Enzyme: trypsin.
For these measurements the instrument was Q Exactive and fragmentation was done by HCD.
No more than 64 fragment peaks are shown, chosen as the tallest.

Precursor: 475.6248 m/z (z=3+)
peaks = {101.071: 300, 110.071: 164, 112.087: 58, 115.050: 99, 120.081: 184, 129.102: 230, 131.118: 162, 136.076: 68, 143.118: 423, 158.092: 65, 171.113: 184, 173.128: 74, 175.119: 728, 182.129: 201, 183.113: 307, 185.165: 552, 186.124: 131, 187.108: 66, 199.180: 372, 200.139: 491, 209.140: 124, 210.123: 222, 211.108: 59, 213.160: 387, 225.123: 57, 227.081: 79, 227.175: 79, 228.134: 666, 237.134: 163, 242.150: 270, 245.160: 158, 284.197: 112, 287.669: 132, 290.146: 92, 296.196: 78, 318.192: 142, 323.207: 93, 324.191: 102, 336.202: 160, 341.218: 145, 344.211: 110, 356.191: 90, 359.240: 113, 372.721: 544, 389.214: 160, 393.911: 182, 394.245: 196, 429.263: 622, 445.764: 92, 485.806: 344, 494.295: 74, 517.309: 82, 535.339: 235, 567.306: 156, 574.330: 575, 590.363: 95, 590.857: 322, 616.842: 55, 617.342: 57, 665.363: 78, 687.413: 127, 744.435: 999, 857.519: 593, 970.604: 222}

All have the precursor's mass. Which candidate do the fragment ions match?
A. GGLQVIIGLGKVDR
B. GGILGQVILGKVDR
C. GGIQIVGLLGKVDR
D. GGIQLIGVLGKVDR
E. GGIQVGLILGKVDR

Candidate A. For the b and y ions, the match counts are 18 for A, 11 for B, 14 for C, 12 for D and 14 for E.

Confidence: confident, 99%
Peak annotations:
- 175.119: y1
- 290.146: y2
- 389.214: y3
- 517.309: y4
- 574.330: y5
- 287.669: y5 2+
- 687.413: y6
- 344.211: y6 2+
- 744.435: y7
- 372.721: y7 2+
- 857.519: y8
- 429.263: y8 2+
- 970.604: y9
- 485.806: y9 2+
- 535.339: y10 2+
- 115.050: b2
- 228.134: b3
- 356.191: b4
- 158.092: y1-NH3
- 590.363: y11-H2O 2+
- 590.857: y11-NH3 2+
- 210.123: b3-H2O
- 200.139: a3
- 143.118: internal-GL-CO
- 171.113: internal-GL
- 185.165: internal-VI-CO
- 186.124: internal-GK
- 199.180: internal-II-CO
- 213.160: internal-VI
- 227.175: internal-II
- 242.150: internal-LQ
- 284.197: internal-IIG
- 341.218: internal-LQV
- 101.071: Imm-Q
- 112.087: Imm-R-NH3